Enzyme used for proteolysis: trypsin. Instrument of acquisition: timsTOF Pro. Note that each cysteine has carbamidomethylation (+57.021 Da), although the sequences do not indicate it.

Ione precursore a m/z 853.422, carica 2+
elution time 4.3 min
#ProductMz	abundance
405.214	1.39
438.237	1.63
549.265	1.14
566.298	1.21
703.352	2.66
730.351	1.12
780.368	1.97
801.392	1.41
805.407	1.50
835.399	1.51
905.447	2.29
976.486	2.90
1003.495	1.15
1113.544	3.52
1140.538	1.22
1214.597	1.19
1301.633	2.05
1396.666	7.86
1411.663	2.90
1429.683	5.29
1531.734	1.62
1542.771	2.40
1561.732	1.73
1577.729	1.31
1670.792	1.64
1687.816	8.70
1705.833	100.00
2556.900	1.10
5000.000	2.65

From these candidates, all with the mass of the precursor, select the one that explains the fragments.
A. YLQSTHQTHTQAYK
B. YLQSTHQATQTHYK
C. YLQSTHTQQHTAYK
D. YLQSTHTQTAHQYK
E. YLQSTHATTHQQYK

The answer is E.

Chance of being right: 0.99
Annotated peaks: 438.237 (y3+) | 566.298 (y4+) | 703.352 (y5+) | 905.447 (y7+) | 976.486 (y8+) | 1113.544 (y9+) | 1214.597 (y10+) | 1301.633 (y11+) | 1429.683 (y12+) | 1542.771 (y13+) | 405.214 (b3+) | 730.351 (b6+) | 801.392 (b7+) | 1003.495 (b9+) | 1140.538 (b10+) | 1396.666 (b12+) | 780.368 (b13++) | 549.265 (y4-NH3+) | 1411.663 (y12-H2O+) | 1705.833 (precursor+)